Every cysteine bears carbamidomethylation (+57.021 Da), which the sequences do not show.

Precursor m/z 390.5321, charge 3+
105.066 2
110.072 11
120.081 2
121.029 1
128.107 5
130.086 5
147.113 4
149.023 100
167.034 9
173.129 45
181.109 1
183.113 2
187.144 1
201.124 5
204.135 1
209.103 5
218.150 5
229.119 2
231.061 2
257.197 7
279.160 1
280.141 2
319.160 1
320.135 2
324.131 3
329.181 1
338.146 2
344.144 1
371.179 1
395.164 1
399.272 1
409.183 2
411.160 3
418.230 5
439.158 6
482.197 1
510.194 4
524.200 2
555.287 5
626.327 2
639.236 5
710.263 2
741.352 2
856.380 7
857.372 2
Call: SIIDDAHAEAK
How sure: 0.99
Chemical formula: C49H80N14O19; Theoretical neutral mass: 1168.5724 Da; Precursor mass error: +1.8 ppm; Matched intensity: 42%; Cleavages seen: 8 of 10; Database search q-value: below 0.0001; From protein: V-type ATP synthase subunit E (atpE, A0A0B7GQ60); Position in protein: 37-47; Neutral mass: 1168.574 Da
Fragment assignments: 110.072 (imm. H) | 130.086 (y1-NH3) | 147.113 (y1) | 173.129 (a2) | 183.113 (b2-H2O) | 201.124 (b2) | 218.150 (y2) | 280.141 (int(AHA)) | 320.135 (int(HAE-H2O)) | 324.131 (int(DAH)) | 329.181 (y3-H2O) | 338.146 (int(HAE)) | 344.144 (int(IDD)) | 371.179 (y7 2+) | 409.183 (int(AHAE)) | 418.230 (y4) | 439.158 (int(DDAH)) | 555.287 (y5) | 626.327 (y6) | 741.352 (y7) | 856.380 (y8)

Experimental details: The sample: material: cell pellet. The protease used was trypsin. Tandem mass spectra were obtained on Q Exactive.